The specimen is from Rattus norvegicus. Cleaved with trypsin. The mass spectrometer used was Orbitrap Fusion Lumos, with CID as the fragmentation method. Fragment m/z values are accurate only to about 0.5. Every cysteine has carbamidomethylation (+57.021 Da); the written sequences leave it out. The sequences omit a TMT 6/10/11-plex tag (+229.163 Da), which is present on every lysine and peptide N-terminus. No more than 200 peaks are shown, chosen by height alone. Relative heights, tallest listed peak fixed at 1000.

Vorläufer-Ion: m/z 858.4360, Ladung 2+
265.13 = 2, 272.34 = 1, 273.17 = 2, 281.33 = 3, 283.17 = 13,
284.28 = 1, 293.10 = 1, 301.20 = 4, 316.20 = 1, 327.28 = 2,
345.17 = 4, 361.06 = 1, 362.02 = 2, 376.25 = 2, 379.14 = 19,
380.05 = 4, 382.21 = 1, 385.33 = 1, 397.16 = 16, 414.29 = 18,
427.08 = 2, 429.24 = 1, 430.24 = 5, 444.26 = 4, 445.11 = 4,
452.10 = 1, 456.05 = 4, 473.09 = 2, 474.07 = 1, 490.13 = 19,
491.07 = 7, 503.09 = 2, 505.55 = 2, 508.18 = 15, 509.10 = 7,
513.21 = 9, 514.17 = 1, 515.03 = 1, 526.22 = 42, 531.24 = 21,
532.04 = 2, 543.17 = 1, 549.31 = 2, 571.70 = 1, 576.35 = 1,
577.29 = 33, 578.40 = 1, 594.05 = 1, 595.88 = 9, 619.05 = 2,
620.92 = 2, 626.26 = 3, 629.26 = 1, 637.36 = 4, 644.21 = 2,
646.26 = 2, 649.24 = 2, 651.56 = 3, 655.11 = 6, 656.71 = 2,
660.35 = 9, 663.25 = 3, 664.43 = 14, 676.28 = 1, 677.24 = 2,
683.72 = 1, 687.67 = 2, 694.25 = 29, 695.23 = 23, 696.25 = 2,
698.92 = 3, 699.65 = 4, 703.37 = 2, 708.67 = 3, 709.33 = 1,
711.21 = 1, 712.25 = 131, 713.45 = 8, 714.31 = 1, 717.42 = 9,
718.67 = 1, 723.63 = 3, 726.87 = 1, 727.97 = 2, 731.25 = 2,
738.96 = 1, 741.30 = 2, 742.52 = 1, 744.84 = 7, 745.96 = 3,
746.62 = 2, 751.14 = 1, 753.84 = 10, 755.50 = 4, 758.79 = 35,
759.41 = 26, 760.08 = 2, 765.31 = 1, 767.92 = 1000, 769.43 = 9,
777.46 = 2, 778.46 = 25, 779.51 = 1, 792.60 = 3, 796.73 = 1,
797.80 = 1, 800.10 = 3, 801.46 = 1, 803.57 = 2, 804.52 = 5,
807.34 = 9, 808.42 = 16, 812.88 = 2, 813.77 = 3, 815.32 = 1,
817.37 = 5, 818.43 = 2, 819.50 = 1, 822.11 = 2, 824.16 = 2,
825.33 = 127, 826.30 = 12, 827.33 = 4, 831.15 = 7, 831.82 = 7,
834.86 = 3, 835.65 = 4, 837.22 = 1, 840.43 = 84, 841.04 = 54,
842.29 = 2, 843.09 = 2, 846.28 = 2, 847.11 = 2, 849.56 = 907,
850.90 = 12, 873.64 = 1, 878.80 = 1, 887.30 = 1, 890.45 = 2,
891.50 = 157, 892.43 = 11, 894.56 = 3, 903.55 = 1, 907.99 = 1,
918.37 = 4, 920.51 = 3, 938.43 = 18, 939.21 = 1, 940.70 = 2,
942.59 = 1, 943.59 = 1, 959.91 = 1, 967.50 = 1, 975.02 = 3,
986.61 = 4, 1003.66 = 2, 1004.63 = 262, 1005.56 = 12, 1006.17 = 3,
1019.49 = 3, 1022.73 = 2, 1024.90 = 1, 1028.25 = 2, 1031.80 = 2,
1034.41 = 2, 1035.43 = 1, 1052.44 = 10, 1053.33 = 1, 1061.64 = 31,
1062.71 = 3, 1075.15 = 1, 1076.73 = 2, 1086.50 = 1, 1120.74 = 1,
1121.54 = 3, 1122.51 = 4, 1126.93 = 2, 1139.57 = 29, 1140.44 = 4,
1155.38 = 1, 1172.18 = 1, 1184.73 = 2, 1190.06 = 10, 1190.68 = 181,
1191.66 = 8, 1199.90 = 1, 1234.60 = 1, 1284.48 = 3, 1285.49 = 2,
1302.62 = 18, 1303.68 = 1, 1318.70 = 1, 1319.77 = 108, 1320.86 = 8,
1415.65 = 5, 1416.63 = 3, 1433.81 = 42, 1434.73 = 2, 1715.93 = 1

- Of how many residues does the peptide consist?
  The peptide is 13 residues long.

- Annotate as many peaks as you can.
  526.22 (y4), 712.25 (y6), 825.33 (y7), 1139.57 (y10), 577.29 (b3), 778.46 (b5), 891.50 (b6), 1004.63 (b7), 1061.64 (b8), 1190.68 (b9), 1319.77 (b10), 1433.81 (b11), 694.25 (y6-H2O), 849.56 (prec-H2O++), 578.40 (b3 iso1), 779.51 (b5 iso1), 826.30 (y7 iso1), 892.43 (b6 iso1), 1005.56 (b7 iso1), 1062.71 (b8 iso1), 1140.44 (y10 iso1), 1191.66 (b9 iso1), 1320.86 (b10 iso1), 1434.73 (b11 iso1)

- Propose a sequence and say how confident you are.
  ALYSNILGEENTY [almost certain, 99%]

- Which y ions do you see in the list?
  y4, y6, y7 and y10.

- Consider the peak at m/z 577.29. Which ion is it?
  m/z 577.29 is identified as b3, representing the first 3 residues (ALY), charge 1+.

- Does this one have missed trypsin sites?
  None.

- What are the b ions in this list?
  b3, b5, b6, b7, b8, b9, b10 and b11.